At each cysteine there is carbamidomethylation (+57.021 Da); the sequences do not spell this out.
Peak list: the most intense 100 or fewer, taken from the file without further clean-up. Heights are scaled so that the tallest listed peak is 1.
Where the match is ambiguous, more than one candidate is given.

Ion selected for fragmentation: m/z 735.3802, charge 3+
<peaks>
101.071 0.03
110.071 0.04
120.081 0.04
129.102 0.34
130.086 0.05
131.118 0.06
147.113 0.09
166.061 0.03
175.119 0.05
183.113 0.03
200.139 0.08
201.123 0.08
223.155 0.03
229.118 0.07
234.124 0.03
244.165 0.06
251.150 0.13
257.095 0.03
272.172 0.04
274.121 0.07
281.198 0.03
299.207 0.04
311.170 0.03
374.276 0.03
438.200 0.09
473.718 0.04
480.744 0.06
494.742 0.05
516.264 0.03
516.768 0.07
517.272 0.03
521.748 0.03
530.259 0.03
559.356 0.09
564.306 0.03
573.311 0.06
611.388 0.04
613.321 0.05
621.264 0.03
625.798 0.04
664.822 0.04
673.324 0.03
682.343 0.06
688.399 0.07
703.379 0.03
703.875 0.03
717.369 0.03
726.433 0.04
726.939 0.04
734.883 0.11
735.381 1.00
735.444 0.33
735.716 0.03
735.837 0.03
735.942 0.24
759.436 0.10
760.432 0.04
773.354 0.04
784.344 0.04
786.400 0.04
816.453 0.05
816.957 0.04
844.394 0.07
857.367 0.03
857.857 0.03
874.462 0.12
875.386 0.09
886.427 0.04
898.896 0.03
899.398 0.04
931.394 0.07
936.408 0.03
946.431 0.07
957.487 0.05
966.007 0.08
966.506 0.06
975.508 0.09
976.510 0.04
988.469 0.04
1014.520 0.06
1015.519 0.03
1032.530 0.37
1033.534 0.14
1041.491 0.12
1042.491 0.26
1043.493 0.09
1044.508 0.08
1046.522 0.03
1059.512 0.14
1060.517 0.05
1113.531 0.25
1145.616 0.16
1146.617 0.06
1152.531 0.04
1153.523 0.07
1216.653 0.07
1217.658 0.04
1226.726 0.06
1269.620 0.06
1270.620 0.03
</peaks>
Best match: LCKTEQDLALGTDAEGQKVK
ID confidence: high
Modifications: only the fixed ones
Calculated monoisotopic mass: 2203.1154 Da
Precursor mass error: +1.5 ppm
Share of listed intensity explained: 56%
Bond coverage: 12 of 19
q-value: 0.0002
Source protein: Syntaxin-binding protein 3 (STXBP3, O00186)
Position in protein: 365-384
Precursor neutral mass: 2203.119 Da
Residues the ladder does not order: L1-C2, K3-D7, G16-Q17, K18-V19
Marked peaks:
101.071: imm. Q
129.102: y1-H2O
130.086: y1-NH3
147.113: y1
201.123: int. DL-CO
229.118: int. DL
274.121: b2
374.276: y3
438.200: b7++
494.742: b8++
516.768: y10++
517.272: y10++ 13C
521.748: b9-NH3++
530.259: b9++
559.356: y5
564.306: y11-H2O++
573.311: y11++
688.399: y6
735.381: precursor+++
735.716: precursor+++ 13C
759.436: y7
760.432: y7 13C
874.462: y8
875.386: b7
966.007: y18++
966.506: y18++ 13C
975.508: y9
976.510: y9 13C
988.469: b8
1014.520: y10-H2O
1015.519: y10-H2O 13C
1032.530: y10
1033.534: y10 13C
1042.491: b9-NH3
1043.493: b9-NH3 13C
1059.512: b9
1060.517: b9 13C
1145.616: y11
1146.617: y11 13C
1216.653: y12
1217.658: y12 13C

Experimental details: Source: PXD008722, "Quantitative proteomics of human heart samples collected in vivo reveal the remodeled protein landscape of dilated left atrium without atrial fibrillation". Sample source (organism): Homo sapiens. Conditions of this sample: material: right atrium biopsy; clinical group: mitral valve regurgitation; fraction: 9. For digestion, trypsin was used. Note that the data were acquired on Q Exactive with HCD fragmentation.